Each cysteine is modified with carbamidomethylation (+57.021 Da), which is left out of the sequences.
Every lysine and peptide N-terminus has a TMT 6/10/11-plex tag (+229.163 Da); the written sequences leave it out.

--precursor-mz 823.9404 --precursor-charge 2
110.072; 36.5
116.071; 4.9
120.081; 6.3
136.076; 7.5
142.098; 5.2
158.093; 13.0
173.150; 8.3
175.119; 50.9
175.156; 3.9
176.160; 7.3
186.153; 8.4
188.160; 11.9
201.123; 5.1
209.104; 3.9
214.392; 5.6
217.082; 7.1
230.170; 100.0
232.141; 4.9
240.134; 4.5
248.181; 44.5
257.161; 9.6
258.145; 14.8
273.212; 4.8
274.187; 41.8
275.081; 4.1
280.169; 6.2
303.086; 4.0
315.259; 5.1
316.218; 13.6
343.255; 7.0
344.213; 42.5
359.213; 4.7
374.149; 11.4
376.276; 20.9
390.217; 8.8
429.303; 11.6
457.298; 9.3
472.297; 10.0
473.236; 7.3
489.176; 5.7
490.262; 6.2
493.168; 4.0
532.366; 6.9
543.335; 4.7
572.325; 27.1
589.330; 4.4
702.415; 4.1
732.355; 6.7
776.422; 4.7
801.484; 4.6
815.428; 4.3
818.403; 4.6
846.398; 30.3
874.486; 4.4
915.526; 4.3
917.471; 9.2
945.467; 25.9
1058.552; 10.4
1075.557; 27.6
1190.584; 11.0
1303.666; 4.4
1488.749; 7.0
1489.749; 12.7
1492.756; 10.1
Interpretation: NIDCNVIVSEVR
Conf.: 99%
Modified residues: only the fixed ones
Elemental formula: C66[13C]4H120N19[15N]O23S
Theoretical neutral mass: 1645.8660 Da
Precursor error: +0.1 ppm
Explained intensity: 62%
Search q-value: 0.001
Source protein: mRNA (N6-adenosine)-methyltransferase, putative (PF3D7_0729500, Q8I6Z2)
Species: Plasmodium falciparum
Neutral mass: 1645.866 Da
Explained peaks: y1-NH3+ 158.093; y1+ 175.119; int SE 217.082; whole tag 230.170; y2-NH3+ 257.161; y2+ 274.187; int CN 275.081; a1+ 316.218; b1+ 344.213; int CNV 374.149; a2+ 429.303; b2+ 457.298; y4-NH3+ 473.236; int DCNV 489.176; y4+ 490.262; b3+ 572.325; y5+ 589.330; y6+ 702.415; b4+ 732.355; y7+ 801.484; prec-NH3++ 815.428; a5+ 818.403; b5+ 846.398; y8+ 915.526; a6+ 917.471; b6+ 945.467; b7+ 1058.552; y9+ 1075.557; y10+ 1190.584; y11+ 1303.666

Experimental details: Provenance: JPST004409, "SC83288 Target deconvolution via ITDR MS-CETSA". Sampled organism(s): Plasmodium falciparum. The sample: run type: fraction series; material: live cells; treatment: SC83288 dose series and vehicle (DMSO); thermal challenge temperature: 37 °C; TMT channels: 10-point SC83288 concentration range and DMSO; fraction: 8. Protease: trypsin. Fragmentation: HCD; instrument: Q Exactive.